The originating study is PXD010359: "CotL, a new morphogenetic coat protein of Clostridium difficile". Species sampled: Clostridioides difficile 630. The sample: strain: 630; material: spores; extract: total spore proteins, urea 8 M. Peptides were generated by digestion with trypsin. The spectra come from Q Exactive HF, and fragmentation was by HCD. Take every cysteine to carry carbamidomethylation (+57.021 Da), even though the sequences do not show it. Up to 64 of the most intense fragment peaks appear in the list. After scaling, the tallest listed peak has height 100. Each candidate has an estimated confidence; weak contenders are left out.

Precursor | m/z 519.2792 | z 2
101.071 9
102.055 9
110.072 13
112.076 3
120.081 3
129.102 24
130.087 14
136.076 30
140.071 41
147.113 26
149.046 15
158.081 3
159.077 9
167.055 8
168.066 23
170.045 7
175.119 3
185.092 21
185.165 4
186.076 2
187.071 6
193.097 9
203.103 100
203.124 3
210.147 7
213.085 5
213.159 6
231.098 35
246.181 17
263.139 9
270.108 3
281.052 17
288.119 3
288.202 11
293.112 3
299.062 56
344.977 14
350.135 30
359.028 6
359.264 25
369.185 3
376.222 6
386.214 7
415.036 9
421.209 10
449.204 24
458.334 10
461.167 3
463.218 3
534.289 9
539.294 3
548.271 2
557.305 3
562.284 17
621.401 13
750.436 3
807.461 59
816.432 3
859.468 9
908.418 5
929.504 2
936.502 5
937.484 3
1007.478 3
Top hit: TEGEYVLVK (0.99)
Mods: none
Monoisotopic mass: 1036.5441 Da
Protein: Electron transfer flavoprotein small subunit (etfB3, Q18AQ6)
Protein positions: 148-156
Measured neutral mass: 1036.544 Da
Order taken from the database: none
Assigned peaks: imm E 102.055, y1-H2O 129.102, y1-NH3 130.087, imm Y 136.076, y1 147.113, internal-EG-CO 159.077, internal-VL-CO 185.165, internal-EG 187.071, a2 203.103, b2-H2O 213.085, internal-VL 213.159, b2 231.098, y2 246.181, internal-YV 263.139, b3-H2O 270.108, b3 288.119, internal-EY 293.112, internal-GEY 350.135, y3 359.264, internal-YVL 376.222, internal-GEYV 449.204, y4 458.334, y5 621.401, y6 750.436, y7 807.461, y8 936.502